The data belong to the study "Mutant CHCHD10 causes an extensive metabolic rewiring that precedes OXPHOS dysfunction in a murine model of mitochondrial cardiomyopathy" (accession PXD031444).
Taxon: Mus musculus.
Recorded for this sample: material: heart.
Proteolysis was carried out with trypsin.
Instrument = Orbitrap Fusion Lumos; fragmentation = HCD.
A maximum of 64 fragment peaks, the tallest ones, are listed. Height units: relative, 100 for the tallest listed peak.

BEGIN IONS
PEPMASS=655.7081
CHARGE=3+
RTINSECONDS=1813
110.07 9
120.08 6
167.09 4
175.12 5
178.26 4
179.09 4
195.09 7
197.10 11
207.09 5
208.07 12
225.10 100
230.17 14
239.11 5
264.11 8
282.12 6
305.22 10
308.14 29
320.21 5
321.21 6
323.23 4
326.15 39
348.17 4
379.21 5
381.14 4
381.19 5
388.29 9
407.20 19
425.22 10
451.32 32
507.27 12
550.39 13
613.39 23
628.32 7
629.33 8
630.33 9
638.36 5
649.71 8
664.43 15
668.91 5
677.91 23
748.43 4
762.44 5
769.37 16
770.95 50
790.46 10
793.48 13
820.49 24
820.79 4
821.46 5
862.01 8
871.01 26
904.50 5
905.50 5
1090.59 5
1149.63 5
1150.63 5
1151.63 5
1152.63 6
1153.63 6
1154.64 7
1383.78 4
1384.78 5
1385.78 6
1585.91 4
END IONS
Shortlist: {"SHTVWEK(+304.21)ENVK(+304.21)": 0.99}
Modifications: a TMTpro tag on K7 and a TMTpro tag on K11 | Molecular formula: C76[13C]14H143N19[15N]4O25 | Theoretical neutral mass: 1964.0977 Da | Mass error: +2.4 ppm | Share of listed intensity explained: 66% | Cleavages seen: 9 of 10 | Protein match: Myomesin-1 (Myom1, Q62234) | Residues: 266-276 | Protein's organism: Mus musculus | Neutral mass: 1964.102 Da
Fragment ions:
* 110.07 = immonium H
* 197.10 = a2
* 207.09 = b2-H2O
* 225.10 = b2
* 239.11 = internal HT
* 305.22 = tag ion
* 308.14 = b3-H2O
* 326.15 = b3
* 407.20 = b4-H2O
* 425.22 = b4
* 451.32 = y1
* 550.39 = y2
* 613.39 = y5^2
* 649.71 = parent-H2O^3
* 664.43 = y3
* 668.91 = y6-H2O^2
* 677.91 = y6^2
* 748.43 = internal WEK(+304.21)
* 762.44 = y7-NH3^2
* 770.95 = y7^2
* 793.48 = y4
* 820.49 = y8^2
* 862.01 = y9-H2O^2
* 871.01 = y9^2
* 1154.64 = b7-H2O